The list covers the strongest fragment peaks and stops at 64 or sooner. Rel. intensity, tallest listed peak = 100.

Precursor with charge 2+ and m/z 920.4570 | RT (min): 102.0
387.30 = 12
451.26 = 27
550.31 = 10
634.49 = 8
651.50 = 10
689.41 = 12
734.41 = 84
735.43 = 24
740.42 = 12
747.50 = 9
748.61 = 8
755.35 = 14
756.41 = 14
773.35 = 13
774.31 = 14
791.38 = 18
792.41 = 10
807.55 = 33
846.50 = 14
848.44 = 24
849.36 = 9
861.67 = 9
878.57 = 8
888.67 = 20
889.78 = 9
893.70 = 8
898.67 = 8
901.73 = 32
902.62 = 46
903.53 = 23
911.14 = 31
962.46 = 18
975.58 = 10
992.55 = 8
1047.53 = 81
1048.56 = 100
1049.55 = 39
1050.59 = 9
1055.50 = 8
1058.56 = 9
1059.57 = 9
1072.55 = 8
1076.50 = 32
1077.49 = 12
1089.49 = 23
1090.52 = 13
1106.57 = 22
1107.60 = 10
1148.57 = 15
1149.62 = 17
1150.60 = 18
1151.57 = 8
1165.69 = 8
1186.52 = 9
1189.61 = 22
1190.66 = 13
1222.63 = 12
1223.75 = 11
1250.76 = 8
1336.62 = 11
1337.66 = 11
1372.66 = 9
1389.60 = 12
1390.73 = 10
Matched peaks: y3 = 451.26; y4 = 550.31; y6 = 734.41; y7 = 848.44; y8 = 962.46; y9 = 1076.50; y10 = 1189.61; y11 = 1336.62; y13++ = 807.55; b5 = 651.50; b7 = 878.57; b8 = 992.55; b9 = 1106.57; b5-NH3 = 634.49; b6-NH3 = 747.50; b8-NH3 = 975.58; b9-NH3 = 1089.49; b12-NH3 = 1372.66; precursor-H2O++ = 911.14; y6 isotope = 735.43; y7 isotope = 849.36; y9 isotope = 1077.49; b9-NH3 isotope = 1090.52; b9 isotope = 1107.60; y10 isotope = 1190.66; y11 isotope = 1337.66
Best hit: ILYNFLNNNPSVEM[Oxidation]R
Probability: 0.99
Molecular formula: C81H126N22O25S
Theoretical neutral mass: 1838.8985 Da
Error: +0.5 ppm
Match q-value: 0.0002
Residues the ladder does not order: Y3-N4, P10-S11, E13-R15

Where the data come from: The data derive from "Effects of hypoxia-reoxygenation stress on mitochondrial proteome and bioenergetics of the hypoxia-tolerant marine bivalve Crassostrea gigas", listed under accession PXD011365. The sample originates from Magallana gigas. Recorded for this sample: material: gill mitochondria; extract: phosphoprotein-enriched mitochondrial proteins. The peptides result from digestion with trypsin. Dissociation method: CID. Low-resolution MS/MS; allow 0.5 m/z on fragment masses.